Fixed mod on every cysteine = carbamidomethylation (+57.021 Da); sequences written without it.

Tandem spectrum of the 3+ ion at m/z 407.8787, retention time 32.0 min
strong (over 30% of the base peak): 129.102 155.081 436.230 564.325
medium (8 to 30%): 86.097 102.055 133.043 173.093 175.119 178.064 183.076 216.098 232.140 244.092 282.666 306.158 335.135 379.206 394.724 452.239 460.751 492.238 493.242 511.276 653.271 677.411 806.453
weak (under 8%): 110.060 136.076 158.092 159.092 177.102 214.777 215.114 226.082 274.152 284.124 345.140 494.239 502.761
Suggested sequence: EATNELKGFGR [very strong]
Modifications: none
Elemental formula: C52H84N16O18
Precursor mass error: -0.6 ppm
Explained intensity: 66%
Bond coverage: 9 of 10
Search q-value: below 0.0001
Protein: Protein disulfide-isomerase (DPMN_114495, A0A9D4QRL5)
Species: Dreissena polymorpha
Order not shown by the fragments: E1-A2
Peaks accounted for: {"86.10": "immonium L/I", "102.06": "a1", "158.09": "y1-NH3", "173.09": "a2", "175.12": "y1", "183.08": "b2-H2O", "215.11": "y2-NH3", "216.10": "int. TN", "226.08": "int. NE-H2O", "232.14": "y2", "244.09": "int. NE", "274.15": "y5-NH3^2", "282.67": "y5^2", "284.12": "b3-H2O", "345.14": "int. TNE", "379.21": "y3", "394.72": "y7-H2O^2", "436.23": "y4", "452.24": "y8-NH3^2", "460.75": "y8^2", "502.76": "y9-NH3^2", "511.28": "y9^2", "564.33": "y5", "677.41": "y6", "806.45": "y7"}

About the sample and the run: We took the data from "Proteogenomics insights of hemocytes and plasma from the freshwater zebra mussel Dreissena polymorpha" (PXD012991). The specimen is from Dreissena polymorpha. Proteins run briefly into SDS-PAGE, excised as a single band, trypsin digested; peptides analysed by LC-MS/MS on a Q Exactive HF. Proteins were proteolysed with trypsin.